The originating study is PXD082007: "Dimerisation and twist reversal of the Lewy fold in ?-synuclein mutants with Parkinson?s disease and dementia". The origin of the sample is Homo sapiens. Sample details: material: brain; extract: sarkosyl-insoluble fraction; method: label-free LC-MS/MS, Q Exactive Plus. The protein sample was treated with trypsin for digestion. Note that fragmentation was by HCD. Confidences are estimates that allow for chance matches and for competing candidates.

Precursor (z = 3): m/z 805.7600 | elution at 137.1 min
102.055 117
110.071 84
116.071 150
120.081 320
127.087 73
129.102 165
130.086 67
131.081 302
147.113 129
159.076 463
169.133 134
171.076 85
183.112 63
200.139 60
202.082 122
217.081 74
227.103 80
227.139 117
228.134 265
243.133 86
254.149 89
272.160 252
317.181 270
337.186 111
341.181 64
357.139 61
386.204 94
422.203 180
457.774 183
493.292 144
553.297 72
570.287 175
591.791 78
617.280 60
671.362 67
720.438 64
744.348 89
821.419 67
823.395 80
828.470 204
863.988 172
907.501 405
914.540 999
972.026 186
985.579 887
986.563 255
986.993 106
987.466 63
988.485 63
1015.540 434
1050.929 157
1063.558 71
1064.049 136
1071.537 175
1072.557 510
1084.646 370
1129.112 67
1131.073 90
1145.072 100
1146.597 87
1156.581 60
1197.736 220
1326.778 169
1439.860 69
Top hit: SALNSESASELELVAPTQARLTK
How sure: 0.99
Also possible: none in contention
Modified residues: none
Precursor mass error: -2.9 ppm
Intensity explained: 69%
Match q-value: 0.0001
From protein: PEX5-related protein (PEX5L, Q8IYB4)
Protein positions: 225-247
Precursor neutral mass: 2414.258 Da
Assignments: immonium E = 102.055 | y2-NH3(2+) = 116.071 | y1-H2O = 129.102 | y1-NH3 = 130.086 | a2 = 131.081 | y1 = 147.113 | b2 = 159.076 | int LN-CO = 200.139 | int NS = 202.082 | int SE = 217.081 | int LN = 228.134 | int EL = 243.133 | b3-H2O = 254.149 | b3 = 272.160 | b4 = 386.204 | y8(2+) = 457.774 | y9(2+) = 493.292 | y13(2+) = 720.438 | y15(2+) = 828.470 | y16(2+) = 863.988 | y17(2+) = 907.501 | y8 = 914.540 | y18(2+) = 972.026 | y9 = 985.579 | y19(2+) = 1015.540 | y20-H2O(2+) = 1063.558 | y20-NH3(2+) = 1064.049 | y20(2+) = 1072.557 | y10 = 1084.646 | y21(2+) = 1129.112 | y11 = 1197.736 | y12 = 1326.778 | y13 = 1439.860